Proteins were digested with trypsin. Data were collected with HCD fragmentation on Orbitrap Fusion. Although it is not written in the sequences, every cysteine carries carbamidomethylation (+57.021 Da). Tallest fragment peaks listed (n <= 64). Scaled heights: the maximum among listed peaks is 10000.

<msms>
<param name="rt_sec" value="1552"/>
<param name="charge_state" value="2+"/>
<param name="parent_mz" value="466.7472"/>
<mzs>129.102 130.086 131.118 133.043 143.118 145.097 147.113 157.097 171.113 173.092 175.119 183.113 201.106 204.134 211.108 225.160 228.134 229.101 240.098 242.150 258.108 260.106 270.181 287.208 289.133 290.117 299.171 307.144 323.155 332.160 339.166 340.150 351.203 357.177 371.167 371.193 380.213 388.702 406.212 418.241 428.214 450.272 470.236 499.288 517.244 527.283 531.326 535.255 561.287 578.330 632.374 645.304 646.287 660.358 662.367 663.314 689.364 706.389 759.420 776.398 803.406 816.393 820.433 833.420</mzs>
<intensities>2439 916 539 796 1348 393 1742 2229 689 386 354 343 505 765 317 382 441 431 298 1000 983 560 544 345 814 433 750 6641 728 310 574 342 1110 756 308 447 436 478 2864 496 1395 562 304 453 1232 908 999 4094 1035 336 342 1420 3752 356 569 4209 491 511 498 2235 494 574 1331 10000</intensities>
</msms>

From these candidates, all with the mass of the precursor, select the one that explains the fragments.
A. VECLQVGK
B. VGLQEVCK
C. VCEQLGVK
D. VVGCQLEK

VGLQEVCK, option B.

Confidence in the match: secure, 99%
Peak identities:
129.102  a2
130.086  y1-NH3
133.043  imm. C(cam)
143.118  internal GL-CO
147.113  y1
157.097  b2
171.113  internal GL
240.098  internal QE-H2O
242.150  internal LQ
258.108  internal QE
260.106  internal VC
270.181  b3
289.133  y2-H2O
290.117  y2-NH3
299.171  internal GLQ
307.144  y2
323.155  y5-H2O++
332.160  y5++
339.166  internal QEV-H2O
357.177  internal QEV
371.193  internal LQE
388.702  y6++
406.212  y3
428.214  internal GLQE
499.288  a5
517.244  y4-H2O
527.283  b5
535.255  y4
645.304  y5-H2O
646.287  y5-NH3
663.314  y5
776.398  y6
816.393  y7-NH3
833.420  y7
Likely interfering peptide: INQQVFGK, 2+, precursor 467.26. Ions: y2 204.134, b2 228.134, y3 351.203, y4 450.272, y5 578.330, y6 706.389, y7 820.433